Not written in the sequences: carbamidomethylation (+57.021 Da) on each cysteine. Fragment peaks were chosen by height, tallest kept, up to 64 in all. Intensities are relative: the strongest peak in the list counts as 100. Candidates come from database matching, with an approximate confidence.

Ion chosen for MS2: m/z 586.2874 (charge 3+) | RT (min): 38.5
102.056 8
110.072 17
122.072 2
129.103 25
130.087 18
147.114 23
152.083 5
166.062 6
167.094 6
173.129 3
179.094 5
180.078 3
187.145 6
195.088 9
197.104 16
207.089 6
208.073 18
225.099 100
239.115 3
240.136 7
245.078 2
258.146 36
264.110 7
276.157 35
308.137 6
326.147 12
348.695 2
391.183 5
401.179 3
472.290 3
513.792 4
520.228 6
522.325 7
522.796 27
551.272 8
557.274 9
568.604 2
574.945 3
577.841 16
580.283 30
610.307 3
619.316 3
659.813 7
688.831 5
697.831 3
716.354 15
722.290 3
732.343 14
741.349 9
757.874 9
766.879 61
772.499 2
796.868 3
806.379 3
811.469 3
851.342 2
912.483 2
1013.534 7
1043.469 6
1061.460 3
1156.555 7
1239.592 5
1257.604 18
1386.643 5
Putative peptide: SHTITRPLESDEDEK, 99%
Mods: none
Formula: C72H117N21O30
Theoretical neutral mass: 1755.8275 Da
Residues the ladder does not order: T5-R6, P7-E9, S10-D11
Labelled peaks:
  102.056 immonium E
  110.072 immonium H
  129.103 y1-H2O
  130.087 y1-NH3
  147.114 y1
  197.104 a2
  207.089 b2-H2O
  225.099 b2
  239.115 internal HT
  245.078 internal DE
  258.146 y2-H2O
  276.157 y2
  308.137 b3-H2O
  326.147 b3
  348.695 b6++
  391.183 y3
  472.290 internal TITR
  520.228 y4
  557.274 y14+++
  580.283 prec-H2O+++
  610.307 b11-H2O++
  619.316 b11++
  659.813 y11++
  716.354 y12++
  722.290 y6
  732.343 b13-H2O++
  741.349 b13++
  757.874 y13-H2O++
  766.879 y13++
  796.868 b14-H2O++
  1061.460 y9

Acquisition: Sample from Homo sapiens. The sample: method: Q Exactive, LC-MS/MS. Proteolytic enzyme: trypsin. Peptide fragmentation: HCD.